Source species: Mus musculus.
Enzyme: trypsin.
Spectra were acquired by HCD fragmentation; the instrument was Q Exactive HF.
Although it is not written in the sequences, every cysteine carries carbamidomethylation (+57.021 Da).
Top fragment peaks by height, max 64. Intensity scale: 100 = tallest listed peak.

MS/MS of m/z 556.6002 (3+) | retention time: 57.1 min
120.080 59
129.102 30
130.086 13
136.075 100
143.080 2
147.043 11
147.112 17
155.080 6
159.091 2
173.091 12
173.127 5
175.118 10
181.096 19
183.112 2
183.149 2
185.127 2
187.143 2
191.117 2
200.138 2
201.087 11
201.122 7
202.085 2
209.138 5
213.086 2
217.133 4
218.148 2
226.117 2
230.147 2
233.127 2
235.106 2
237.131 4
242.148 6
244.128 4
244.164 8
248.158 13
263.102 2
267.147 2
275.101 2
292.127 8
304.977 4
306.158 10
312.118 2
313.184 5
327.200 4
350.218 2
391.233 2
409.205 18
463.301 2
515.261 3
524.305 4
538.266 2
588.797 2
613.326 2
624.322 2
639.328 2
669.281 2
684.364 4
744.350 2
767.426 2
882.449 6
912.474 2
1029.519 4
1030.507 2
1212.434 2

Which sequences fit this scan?
YQEAFFDKDYITK, probability 99%

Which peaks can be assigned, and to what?
mz,ion
120.080,imm. F
129.102,y1-H2O
130.086,y1-NH3
136.075,imm. Y
147.112,y1
173.091,internal EA-CO
201.087,internal EA
230.147,y2-H2O
235.106,internal FD-CO
244.128,internal DK
248.158,y2
263.102,internal FD
275.101,b2-NH3
292.127,b2
515.261,y8(2+)
524.305,y4
538.266,internal FFDK
588.797,y9(2+)
624.322,y10(2+)
639.328,y5
744.350,y12-NH3(2+)
767.426,y6
882.449,y7
1029.519,y8

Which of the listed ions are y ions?
y1, y2, y4, y5, y6, y7, y8, y9 and y10.